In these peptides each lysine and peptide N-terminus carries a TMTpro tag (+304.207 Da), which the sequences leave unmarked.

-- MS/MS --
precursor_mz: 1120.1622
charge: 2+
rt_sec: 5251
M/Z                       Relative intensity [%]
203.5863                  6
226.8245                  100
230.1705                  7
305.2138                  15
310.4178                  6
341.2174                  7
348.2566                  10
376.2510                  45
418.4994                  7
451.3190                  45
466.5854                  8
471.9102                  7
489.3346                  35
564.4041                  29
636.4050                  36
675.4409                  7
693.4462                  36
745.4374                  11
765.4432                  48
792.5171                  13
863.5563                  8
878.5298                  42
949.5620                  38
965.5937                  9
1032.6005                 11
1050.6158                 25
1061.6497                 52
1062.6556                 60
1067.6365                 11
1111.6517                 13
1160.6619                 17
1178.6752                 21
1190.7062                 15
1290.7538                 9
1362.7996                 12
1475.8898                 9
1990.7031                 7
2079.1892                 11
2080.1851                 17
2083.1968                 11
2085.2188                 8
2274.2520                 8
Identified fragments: 305.21 tag ion | 348.26 a1 | 376.25 b1 | 451.32 y1 | 489.33 b2 | 564.40 y2 | 636.41 b3 | 675.44 y3-H2O | 693.45 y3 | 765.44 b4 | 792.52 y4 | 863.56 y5 | 878.53 b5 | 949.56 b6 | 1032.60 b7-H2O | 1050.62 b7 | 1061.65 y7 | 1062.66 y7 M+1 | 1111.65 precursor-NH3^2 | 1160.66 b8-H2O | 1178.68 b8 | 1290.75 y9
Suggested sequence: ALFELATQPTAVELK (0.99)
PTMs: only the fixed ones | Precursor error: -1.0 ppm | Intensity explained: 69% | From protein: Uncharacterized protein (Bd2456, Q6MKE2) | Species: Bdellovibrio bacteriovorus | Neutral mass: 2238.310 Da | Residues whose order the peaks leave open: P9-T10

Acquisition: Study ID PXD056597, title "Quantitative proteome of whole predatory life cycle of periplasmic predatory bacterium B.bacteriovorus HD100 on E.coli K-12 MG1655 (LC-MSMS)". The sample was obtained from Bdellovibrio bacteriovorus HD100. The sample: strain: HD100 and K-12 MG1655; material: cell pellet; genotype: wild type; medium: Ca/HEPES buffer. The proteins underwent trypsin digestion. Instrument of acquisition: Orbitrap Fusion Lumos.